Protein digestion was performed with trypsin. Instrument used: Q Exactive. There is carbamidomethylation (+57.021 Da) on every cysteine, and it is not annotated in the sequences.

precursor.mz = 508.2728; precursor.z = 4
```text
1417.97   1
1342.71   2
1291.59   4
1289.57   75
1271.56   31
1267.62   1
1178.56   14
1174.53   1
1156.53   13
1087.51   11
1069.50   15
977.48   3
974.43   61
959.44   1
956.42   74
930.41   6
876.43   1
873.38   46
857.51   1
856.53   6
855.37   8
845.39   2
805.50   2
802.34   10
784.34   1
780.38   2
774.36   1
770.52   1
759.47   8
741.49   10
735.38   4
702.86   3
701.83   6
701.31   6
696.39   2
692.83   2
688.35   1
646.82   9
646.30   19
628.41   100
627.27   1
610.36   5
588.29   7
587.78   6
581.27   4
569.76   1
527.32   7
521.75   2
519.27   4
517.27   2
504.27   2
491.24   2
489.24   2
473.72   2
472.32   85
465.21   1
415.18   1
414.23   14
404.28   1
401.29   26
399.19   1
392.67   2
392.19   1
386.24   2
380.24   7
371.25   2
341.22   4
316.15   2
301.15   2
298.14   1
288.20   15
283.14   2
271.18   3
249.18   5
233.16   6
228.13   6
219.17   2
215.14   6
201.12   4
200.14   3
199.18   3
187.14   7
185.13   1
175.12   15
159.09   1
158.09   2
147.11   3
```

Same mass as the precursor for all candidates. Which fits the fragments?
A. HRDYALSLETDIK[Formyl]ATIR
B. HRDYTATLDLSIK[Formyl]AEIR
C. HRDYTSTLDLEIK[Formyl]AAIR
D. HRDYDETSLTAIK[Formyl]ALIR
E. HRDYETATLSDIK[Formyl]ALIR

Candidate E.

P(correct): 90%
Annotation:
- 158.09: y1-NH3+
- 175.12: y1+
- 185.13: int AL
- 187.14: int TL-CO
- 200.14: int K[Formyl]A-CO
- 201.12: int LS
- 215.14: int TL
- 228.13: int K[Formyl]A
- 271.18: y2-NH3+
- 288.20: y2+
- 298.14: int LSD-H2O
- 316.15: int LSD
- 341.22: int IK[Formyl]A
- 371.25: y6++
- 392.19: b10+++
- 392.67: b6-H2O++
- 401.29: y3+
- 472.32: y4+
- 587.78: b10++
- 628.41: y5+
- 692.83: b12-H2O++
- 701.31: b5+
- 701.83: b12++
- 741.49: y6+
- 784.34: b6-H2O+
- 802.34: b6+
- 855.37: b7-H2O+
- 856.53: y7+
- 873.38: b7+
- 956.42: b8-H2O+
- 974.43: b8+
- 1069.50: b9-H2O+
- 1087.51: b9+
- 1156.53: b10-H2O+
- 1174.53: b10+
- 1271.56: b11-H2O+
- 1289.57: b11+